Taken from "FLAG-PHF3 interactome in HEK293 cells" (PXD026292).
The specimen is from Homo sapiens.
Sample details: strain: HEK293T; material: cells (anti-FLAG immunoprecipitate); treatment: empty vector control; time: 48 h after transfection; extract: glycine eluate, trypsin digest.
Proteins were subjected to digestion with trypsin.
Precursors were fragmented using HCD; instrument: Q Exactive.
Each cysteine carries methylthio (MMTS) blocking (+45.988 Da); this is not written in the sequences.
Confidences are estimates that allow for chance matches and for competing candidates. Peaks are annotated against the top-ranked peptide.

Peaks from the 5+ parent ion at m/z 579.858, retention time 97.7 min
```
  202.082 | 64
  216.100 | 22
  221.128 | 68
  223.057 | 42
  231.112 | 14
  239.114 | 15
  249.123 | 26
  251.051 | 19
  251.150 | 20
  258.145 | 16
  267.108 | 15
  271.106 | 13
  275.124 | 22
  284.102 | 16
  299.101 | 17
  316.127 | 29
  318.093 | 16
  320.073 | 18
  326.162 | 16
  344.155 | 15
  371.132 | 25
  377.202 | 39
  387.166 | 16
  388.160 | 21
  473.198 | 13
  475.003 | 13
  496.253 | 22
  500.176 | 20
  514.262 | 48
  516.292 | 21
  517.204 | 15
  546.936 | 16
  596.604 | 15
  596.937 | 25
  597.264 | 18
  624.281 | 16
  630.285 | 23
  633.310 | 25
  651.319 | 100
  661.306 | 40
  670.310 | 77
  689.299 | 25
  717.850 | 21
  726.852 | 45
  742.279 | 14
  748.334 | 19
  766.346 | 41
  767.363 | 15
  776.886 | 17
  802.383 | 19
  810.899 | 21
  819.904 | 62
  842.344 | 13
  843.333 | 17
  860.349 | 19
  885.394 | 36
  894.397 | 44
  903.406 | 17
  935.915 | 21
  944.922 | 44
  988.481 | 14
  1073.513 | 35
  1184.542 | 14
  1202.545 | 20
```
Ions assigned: 377.202 [y3]; 514.262 [y4]; 651.319 [y5]; 326.162 [y5++]; 766.346 [y6]; 903.406 [y7]; 1073.513 [y9]; 1202.545 [y10]; 670.310 [y11++]; 726.852 [y12++]; 819.904 [y14++]; 546.936 [y14+++]; 894.397 [y15++]; 596.604 [y15+++]; 944.922 [y16++]; 630.285 [y16+++]; 202.082 [b2]; 388.160 [b3]; 517.204 [b4]; 860.349 [b8]; 258.145 [y2-H2O]; 496.253 [y4-H2O]; 249.123 [y4-NH3++]; 633.310 [y5-H2O]; 748.334 [y6-H2O]; 885.394 [y7-H2O]; 1184.542 [y10-H2O]; 661.306 [y11-H2O++]; 717.850 [y12-H2O++]; 810.899 [y14-H2O++]; 935.915 [y16-H2O++]; 371.132 [b3-NH3]; 500.176 [b4-NH3]; 742.279 [b7-NH3]; 842.344 [b8-H2O]; 843.333 [b8-NH3]; 223.057 [internal TC-CO]; 239.114 [internal HT]; 251.051 [internal TC]; 251.150 [internal LH]; 267.108 [internal HE]; 275.124 [internal HH]; 316.127 [internal WE]; 344.155 [internal AGNT]; 387.166 [internal WEA]; 596.937 [y15+++ 13C]
Candidate sequences:
* SNWEAGNTFTCSVLHEGLHN[Deamidated]HHTEK | 99%
PTMs: deamidation on N20; Calculated mass: 2894.2501 Da; Matched intensity: 79%; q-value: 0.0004; Stretches of unproven order: S1-N2, A5-T8, S12-V13, G17-L18, T23-K25